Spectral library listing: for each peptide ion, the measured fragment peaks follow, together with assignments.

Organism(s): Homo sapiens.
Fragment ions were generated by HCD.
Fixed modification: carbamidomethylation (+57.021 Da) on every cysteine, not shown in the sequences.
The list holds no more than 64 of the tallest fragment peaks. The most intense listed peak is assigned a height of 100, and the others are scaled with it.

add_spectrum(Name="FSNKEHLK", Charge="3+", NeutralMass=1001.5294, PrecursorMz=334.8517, peakList=[(110.072, 3, "imm. H"), (115.051, 2), (120.081, 100, "imm. F"), (129.103, 18, "y1-H2O+"), (130.087, 8, "y1-NH3+"), (147.113, 11, "y1+"), (157.062, 3), (162.092, 4), (185.057, 2), (202.083, 4, "int(SN)"), (207.114, 6, "a2+"), (223.156, 2, "int(HL-CO)"), (226.119, 3), (242.187, 2, "y2-H2O+"), (249.099, 3, "int(EH-H2O)"), (251.151, 5, "int(HL)"), (260.198, 7, "y2+"), (267.110, 4, "int(EH)"), (285.908, 4), (294.913, 11), (298.928, 4), (303.919, 17), (307.933, 9), (312.925, 7), (313.403, 2), (316.898, 2), (316.935, 6), (321.930, 6), (322.408, 5), (323.920, 4), (326.922, 13), (327.701, 2, "y5++"), (328.913, 4), (330.936, 2), (331.414, 3), (332.930, 3), (337.918, 4), (342.907, 3), (346.924, 4), (351.917, 2), (352.909, 2), (358.691, 2), (367.697, 2), (376.211, 4, "y6-NH3++"), (380.194, 4, "int(EHL)"), (384.724, 7, "y6++"), (390.210, 2), (397.257, 6, "y3+"), (410.721, 3), (419.235, 3, "y7-H2O++"), (419.728, 9, "y7-NH3++"), (428.239, 25, "y7++"), (436.239, 3), (441.210, 2), (459.223, 3, "int(SNKE)"), (508.289, 5, "y4-H2O+"), (526.301, 10, "y4+"), (568.286, 2), (579.255, 2), (596.281, 5), (654.395, 11, "y5+"), (681.371, 2), (709.367, 4), (727.373, 2)])
Assignment confidence: 99%